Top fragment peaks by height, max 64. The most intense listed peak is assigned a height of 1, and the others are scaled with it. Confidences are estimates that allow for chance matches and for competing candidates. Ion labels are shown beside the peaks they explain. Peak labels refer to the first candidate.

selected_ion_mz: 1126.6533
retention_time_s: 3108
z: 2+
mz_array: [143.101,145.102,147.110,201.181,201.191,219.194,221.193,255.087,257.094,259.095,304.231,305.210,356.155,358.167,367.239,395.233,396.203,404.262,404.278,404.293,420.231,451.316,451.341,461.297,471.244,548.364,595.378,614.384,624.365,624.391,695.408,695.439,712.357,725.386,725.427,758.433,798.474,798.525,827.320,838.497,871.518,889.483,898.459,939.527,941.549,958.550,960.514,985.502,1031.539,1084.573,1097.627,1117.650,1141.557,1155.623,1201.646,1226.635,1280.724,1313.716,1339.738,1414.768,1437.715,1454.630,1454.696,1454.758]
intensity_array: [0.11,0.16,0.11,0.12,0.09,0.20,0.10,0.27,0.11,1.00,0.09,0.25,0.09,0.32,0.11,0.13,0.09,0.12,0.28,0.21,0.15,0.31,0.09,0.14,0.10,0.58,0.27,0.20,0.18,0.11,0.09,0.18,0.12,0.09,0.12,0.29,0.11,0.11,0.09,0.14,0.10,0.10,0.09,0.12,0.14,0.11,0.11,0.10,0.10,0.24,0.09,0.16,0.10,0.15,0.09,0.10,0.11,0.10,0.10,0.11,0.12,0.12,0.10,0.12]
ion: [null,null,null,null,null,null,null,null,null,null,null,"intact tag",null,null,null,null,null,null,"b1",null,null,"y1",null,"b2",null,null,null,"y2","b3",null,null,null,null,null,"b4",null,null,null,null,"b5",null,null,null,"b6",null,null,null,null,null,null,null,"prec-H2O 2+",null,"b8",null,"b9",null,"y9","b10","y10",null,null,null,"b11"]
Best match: [iTRAQ8plex]-VGYTITTDALDALYK[iTRAQ8plex] [99%]
PTMs: an iTRAQ 8-plex tag on the N-terminus and an iTRAQ 8-plex tag on K15
Elemental formula: C89[13C]14H166N22[15N]2O31
Calculated mass: 2251.2561 Da
Precursor mass error: +15.9 ppm
Matched intensity: 25%
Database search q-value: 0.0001

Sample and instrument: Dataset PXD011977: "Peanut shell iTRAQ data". Species of origin: Arachis hypogaea. Sample conditions: run type: fraction series; material: shell; extract: high-pH reversed-phase peptide fraction; itraq channels: mixed treatment conditions. The protease here was trypsin. The mass spectrometer was TripleTOF 5600.